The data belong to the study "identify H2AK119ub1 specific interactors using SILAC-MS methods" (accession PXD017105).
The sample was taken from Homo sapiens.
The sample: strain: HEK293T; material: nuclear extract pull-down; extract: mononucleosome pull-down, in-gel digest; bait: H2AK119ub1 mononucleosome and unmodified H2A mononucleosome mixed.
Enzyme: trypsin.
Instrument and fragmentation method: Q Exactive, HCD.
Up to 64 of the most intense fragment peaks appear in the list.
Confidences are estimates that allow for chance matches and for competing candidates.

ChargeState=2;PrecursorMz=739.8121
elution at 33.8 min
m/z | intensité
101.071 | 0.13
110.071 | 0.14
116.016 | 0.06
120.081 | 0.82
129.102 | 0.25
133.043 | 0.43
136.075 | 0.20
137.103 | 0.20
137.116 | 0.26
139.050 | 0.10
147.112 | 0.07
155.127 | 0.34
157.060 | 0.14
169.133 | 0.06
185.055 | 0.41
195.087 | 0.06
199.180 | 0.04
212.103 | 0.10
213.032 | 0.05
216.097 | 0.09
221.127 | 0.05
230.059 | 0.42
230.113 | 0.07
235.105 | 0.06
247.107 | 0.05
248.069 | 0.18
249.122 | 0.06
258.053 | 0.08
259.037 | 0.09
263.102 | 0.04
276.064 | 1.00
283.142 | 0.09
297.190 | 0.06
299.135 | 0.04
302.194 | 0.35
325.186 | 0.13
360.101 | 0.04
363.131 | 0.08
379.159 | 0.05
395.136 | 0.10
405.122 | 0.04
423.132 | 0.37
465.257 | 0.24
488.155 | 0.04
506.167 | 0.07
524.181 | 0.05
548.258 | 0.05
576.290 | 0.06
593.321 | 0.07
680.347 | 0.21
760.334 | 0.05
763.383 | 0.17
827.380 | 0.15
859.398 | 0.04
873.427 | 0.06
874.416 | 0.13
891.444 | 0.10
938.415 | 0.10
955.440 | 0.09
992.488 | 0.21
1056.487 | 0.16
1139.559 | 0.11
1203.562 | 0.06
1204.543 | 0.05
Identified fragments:
mz,ion
155.127,y1 +K(+8)
302.194,y2 +F
465.257,y3 +Y
593.321,y4 +Q
680.347,y5 +S
827.380,y6 +M(ox)
955.440,y7 +Q
1056.487,y8 +T
1203.562,y9 +F
276.064,b2 +C(cam)D
423.132,b3 +F
524.181,b4 +T
137.116,y1-18
576.290,y4-17
763.383,y6-64
891.444,y7-64
938.415,y7-17
992.488,y8-64
1139.559,y9-64
258.053,b2-18
405.122,b3-18
506.167,b4-18
133.043,a1
248.069,a2
395.136,a3
212.103,int TQ-18
216.097,int SQ
221.127,int FT-28
230.113,int TQ
235.105,int DF-28
249.122,int FT
263.102,int DF
363.131,int QM(ox)S
379.159,int SQY
101.071,immonium Q
120.081,immonium F
136.075,immonium Y
Suggested sequence: C(cam)DFTQM(ox)SQYFK(+8)
Estimated confidence: confident
Formula: C58[13C]6H91N13[15N]2O21S2
Calculated mass: 1477.6097 Da
Matched intensity: 70%
Protein: DNA topoisomerase 1 (TOP1, P11387)
Residues: 300-310
Species: Homo sapiens
Precursor neutral mass: 1477.610 Da